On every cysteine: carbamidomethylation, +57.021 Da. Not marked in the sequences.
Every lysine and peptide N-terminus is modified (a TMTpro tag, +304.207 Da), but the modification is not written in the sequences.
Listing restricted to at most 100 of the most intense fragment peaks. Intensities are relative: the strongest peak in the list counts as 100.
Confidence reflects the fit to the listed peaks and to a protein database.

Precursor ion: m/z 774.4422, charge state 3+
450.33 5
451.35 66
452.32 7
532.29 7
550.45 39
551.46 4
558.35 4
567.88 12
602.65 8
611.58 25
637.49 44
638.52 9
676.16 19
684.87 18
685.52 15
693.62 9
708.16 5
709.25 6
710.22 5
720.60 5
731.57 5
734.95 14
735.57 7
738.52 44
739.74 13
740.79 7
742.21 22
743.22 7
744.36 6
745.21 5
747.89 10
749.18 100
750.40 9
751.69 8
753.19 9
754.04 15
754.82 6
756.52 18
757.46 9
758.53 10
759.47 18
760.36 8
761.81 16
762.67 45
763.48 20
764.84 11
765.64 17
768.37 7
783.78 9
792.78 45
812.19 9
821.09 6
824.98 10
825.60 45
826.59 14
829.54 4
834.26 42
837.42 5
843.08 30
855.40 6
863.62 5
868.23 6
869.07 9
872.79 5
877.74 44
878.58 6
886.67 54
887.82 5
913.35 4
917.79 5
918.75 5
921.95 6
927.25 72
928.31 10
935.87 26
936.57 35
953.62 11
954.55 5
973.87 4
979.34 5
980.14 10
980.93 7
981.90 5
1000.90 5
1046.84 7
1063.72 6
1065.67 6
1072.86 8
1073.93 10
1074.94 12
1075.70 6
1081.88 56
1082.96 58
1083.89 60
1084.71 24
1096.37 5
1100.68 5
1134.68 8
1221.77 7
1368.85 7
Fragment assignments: 451.35 is y1, 550.45 is y2, 637.49 is y3, 738.52 is y4, 825.60 is y5, 953.62 is y6, 1100.68 is y7, 765.64 is y12 2+, 1063.72 is b7, 1134.68 is b8, 567.88 is b8 2+, 1221.77 is b9, 611.58 is b9 2+, 1368.85 is b10, 684.87 is b10 2+, 749.18 is b11 2+, 792.78 is b12 2+, 843.08 is b13 2+, 886.67 is b14 2+, 720.60 is y4-H2O, 756.52 is y12-H2O 2+, 602.65 is b9-H2O 2+, 676.16 is b10-H2O 2+, 877.74 is b14-H2O 2+, 927.25 is b15-H2O 2+, 452.32 is y1 isotope, 551.46 is y2 isotope, 638.52 is y3 isotope, 826.59 is y5 isotope, 954.55 is y6 isotope
Top hit: SRPFTVAASFQSTSVK - confident, 99%
Modifications: only the fixed ones | Formula: C92[13C]14H171N23[15N]4O30 | Theoretical neutral mass: 2320.3036 Da | Precursor error: +0.5 ppm | Share of listed intensity explained: 48% | Backbone bonds with an ion: 10 of 15 | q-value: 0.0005 | Protein: LIM domain and actin-binding protein 1 (LIMA1, Q9UHB6) | Residues: 588-603 | Species: Homo sapiens | Residues the ladder does not order: S1-F4, T5-A7

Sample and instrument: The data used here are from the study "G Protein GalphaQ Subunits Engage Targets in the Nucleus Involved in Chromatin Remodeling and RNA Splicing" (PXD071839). Biological source: Homo sapiens. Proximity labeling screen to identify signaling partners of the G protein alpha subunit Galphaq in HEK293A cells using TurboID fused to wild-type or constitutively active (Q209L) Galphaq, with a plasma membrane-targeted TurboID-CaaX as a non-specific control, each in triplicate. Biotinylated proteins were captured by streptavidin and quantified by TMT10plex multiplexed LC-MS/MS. Sample details: strain: HEK293A; material: cells; extract: streptavidin pulldown of biotinylated proteins; multiplexed conditions: Galphaq(Q209L)-TurboID, Galphaq(wild type)-TurboID, TurboID-CaaX control. Digestion of the proteins employed trypsin. Fragment spectra were generated by CID and measured on Orbitrap Fusion. Fragment m/z values are accurate only to about 0.5.